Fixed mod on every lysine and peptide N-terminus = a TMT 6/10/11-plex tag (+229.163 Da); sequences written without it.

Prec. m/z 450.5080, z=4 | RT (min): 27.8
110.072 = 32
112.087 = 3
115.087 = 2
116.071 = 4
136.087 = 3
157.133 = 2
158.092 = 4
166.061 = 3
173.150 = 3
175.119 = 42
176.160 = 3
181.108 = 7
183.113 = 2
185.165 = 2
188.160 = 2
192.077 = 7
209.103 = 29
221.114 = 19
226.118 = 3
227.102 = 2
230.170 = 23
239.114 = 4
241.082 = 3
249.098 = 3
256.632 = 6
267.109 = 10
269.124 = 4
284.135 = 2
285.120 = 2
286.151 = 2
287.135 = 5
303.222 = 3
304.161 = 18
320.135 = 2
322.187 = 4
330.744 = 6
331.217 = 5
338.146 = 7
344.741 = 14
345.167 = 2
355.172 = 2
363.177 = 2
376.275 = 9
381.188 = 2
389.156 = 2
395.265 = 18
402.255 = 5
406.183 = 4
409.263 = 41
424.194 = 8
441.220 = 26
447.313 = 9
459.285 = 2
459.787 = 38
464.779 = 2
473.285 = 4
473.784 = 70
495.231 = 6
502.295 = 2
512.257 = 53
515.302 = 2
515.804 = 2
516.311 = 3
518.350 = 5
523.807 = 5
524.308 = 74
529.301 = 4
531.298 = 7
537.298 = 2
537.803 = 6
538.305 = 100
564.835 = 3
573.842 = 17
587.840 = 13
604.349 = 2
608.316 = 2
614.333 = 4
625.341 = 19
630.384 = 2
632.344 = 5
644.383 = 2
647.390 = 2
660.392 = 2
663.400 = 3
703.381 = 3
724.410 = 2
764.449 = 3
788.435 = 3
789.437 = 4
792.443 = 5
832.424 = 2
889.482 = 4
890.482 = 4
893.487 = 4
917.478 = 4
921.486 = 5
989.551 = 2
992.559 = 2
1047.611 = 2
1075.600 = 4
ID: TKEEEVIAHER (confident)
Elemental formula: C72[13C]8H133N19[15N]2O25
Theoretical neutral mass: 1797.9991 Da
Precursor mass error: +2.1 ppm
Matched intensity: 64%
Cleavages seen: 10 of 10
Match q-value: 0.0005
Source protein: Seed maturation protein (KIW84_042425, A0A9D5ASK2)
Position in protein: 37-47
Species: Pisum sativum
Order not shown by the fragments: none
Peak labels: 538.305 -> b5++, 473.784 -> b4++, 512.257 -> y4, 175.119 -> y1, 409.263 -> b3++, 110.072 -> immonium H, 209.103 -> int(AH), 441.220 -> y3, 230.170 -> tag ion, 221.114 -> y3++, 625.341 -> y5, 304.161 -> y2, 344.741 -> b2++, 587.840 -> b6++, 267.109 -> int(HE), 424.194 -> y3-NH3, 338.146 -> int(AHE), 181.108 -> int(AH-CO), 495.231 -> y4-NH3, 256.632 -> y4++, 331.217 -> b1, 287.135 -> y2-NH3, 322.187 -> int(IAH), 239.114 -> int(HE-CO), 158.092 -> y1-NH3, 1075.600 -> b5, 529.301 -> b5-H2O++, 249.098 -> int(HE-H2O), 112.087 -> immonium R-NH3, 303.222 -> a1, 320.135 -> int(AHE-H2O), 286.151 -> y2-H2O, 644.383 -> b7++, 724.410 -> y6, 608.316 -> y5-NH3, 464.779 -> b4-H2O++, 1047.611 -> a5
Likely also present: TAETAEAAK, 3+, precursor 450.59. Ions: 376.275 -> y1, 402.255 -> b2, 447.313 -> y2, 518.350 -> y3, 531.298 -> b3, 632.344 -> b4, 647.390 -> y4, 703.381 -> b5, 832.424 -> b6

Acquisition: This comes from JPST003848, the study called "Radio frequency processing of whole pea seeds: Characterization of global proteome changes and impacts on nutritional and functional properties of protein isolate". The biological material was derived from Lathyrus oleraceus subsp. oleraceus. Sample conditions: material: seed protein isolate. The proteins had been digested by trypsin. Acquisition: HCD on Q Exactive.